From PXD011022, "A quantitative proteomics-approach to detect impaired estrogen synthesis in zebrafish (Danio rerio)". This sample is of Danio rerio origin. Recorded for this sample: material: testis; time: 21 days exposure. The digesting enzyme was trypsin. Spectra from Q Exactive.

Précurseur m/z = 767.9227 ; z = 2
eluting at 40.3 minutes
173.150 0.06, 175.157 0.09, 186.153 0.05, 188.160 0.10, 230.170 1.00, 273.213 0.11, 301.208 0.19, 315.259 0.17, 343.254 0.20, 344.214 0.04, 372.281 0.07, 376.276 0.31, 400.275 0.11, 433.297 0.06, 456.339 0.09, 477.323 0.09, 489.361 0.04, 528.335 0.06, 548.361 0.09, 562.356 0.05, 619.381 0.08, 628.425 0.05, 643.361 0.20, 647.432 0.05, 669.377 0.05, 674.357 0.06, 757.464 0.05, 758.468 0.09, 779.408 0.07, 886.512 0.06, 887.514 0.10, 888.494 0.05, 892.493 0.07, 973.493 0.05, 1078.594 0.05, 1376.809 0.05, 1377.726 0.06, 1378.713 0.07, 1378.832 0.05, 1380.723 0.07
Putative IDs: {"[TMT6plex]-AVQDLC[Carbamidomethyl]GWK[TMT6plex]": 0.99}
Modified residues: a TMT 6/10/11-plex tag on the N-terminus, carbamidomethylation on C6 and a TMT 6/10/11-plex tag on K9
Formula: C63[13C]8H113N15[15N]2O18S
Monoisotopic mass: 1533.8379 Da
Error: -4.6 ppm
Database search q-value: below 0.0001
From protein: Protein RCC2 homolog (rcc2, Q6NYE2)
Position in protein: 396-404
Precursor neutral mass: 1533.831 Da
Fragment matches:
230.17,tag ion
273.21,a1
301.21,b1
372.28,a2
376.28,y1
400.28,b2
528.34,b3
562.36,y2
619.38,y3
643.36,b4
779.41,y4
892.49,y5
973.49,b7
Looks chimeric with: [TMT6plex]-LLTAEEVATK[TMT6plex], 2+, precursor 766.96. Ions: b2 456.34, y2 477.32, y3 548.36, b4 628.43, y4 647.43, b5 757.46, b6 886.51